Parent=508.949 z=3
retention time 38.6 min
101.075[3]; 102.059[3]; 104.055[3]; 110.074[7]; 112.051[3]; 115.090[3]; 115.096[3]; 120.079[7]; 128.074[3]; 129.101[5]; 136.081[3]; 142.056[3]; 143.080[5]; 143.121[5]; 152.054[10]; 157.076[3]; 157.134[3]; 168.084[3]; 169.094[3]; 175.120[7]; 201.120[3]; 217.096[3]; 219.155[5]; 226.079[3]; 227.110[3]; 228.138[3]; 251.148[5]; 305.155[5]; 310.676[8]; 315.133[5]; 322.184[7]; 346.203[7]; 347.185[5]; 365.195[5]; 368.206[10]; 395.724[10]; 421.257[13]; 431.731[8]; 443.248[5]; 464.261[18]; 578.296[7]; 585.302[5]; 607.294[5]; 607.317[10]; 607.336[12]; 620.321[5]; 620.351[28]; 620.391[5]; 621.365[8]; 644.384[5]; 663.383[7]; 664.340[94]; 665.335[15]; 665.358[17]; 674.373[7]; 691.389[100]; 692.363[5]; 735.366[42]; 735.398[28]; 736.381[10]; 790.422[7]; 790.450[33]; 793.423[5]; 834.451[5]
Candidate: HINVVGAVAGGEVFR (confidence 0.99)
Mods: none
Explained intensity: 69%
Precursor neutral mass: 1523.825 Da
Annotation: 110.074 [imm(H)]; 120.079 [imm(F)]; 175.120 [y1]; 228.138 [int. IN]; 251.148 [b2]; 305.155 [y2-NH3]; 310.676 [b6++]; 315.133 [int. AGGE]; 322.184 [y2]; 346.203 [b7++]; 347.185 [b3-H2O]; 365.195 [b3]; 368.206 [y7++]; 395.724 [b8++]; 421.257 [y3]; 464.261 [b4]; 607.317 [y5]; 620.351 [b6]; 663.383 [a7]; 664.340 [y6]; 665.335 [y6 iso1]; 674.373 [b7-NH3]; 691.389 [b7]; 735.366 [y7]; 736.381 [y7 iso1]; 790.450 [b8]; 834.451 [y8]

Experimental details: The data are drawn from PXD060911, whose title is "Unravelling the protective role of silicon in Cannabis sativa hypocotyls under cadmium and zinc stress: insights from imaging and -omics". The sample was obtained from Cannabis sativa. Experimental condition: material: hypocotyl; treatment: control. Proteins were subjected to digestion with trypsin. MS instrument: TripleTOF 6600 | fragmentation: CID.